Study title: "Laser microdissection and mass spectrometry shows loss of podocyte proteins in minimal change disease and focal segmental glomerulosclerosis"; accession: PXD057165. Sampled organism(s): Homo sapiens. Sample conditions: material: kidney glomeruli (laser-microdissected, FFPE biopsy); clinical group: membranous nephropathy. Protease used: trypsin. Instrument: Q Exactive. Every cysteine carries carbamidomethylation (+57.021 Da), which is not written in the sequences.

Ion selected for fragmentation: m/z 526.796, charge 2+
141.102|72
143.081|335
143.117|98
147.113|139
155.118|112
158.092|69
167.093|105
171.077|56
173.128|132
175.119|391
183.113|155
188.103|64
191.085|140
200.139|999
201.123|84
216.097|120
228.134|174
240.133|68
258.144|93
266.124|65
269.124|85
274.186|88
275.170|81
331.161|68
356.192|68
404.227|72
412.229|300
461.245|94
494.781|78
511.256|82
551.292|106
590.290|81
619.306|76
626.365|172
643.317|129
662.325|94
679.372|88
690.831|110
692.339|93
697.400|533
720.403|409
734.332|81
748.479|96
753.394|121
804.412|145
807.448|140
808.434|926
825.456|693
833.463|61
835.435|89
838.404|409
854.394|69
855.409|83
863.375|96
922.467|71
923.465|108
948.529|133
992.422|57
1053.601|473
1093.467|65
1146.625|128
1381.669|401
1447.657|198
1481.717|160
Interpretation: NIQATLHQK 0.99
Molecular formula: C45H77N15O14 | Calculated monoisotopic mass: 1051.5774 Da | Bond coverage: 6 of 8 | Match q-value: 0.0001 | Protein: Early endosome antigen 1 (EEA1, Q15075) | Species: Homo sapiens | Residues the ladder does not order: N1-I2, T5-L6
Peak assignments: 147.113 -> y1+ | 200.139 -> a2+ | 228.134 -> b2+ | 258.144 -> y2-NH3+ | 275.170 -> y2+ | 356.192 -> b3+ | 404.227 -> y7-H2O++ | 412.229 -> y3+ | 511.256 -> b5-NH3+ | 626.365 -> y5+ | 697.400 -> y6+ | 807.448 -> y7-H2O+ | 808.434 -> y7-NH3+ | 825.456 -> y7+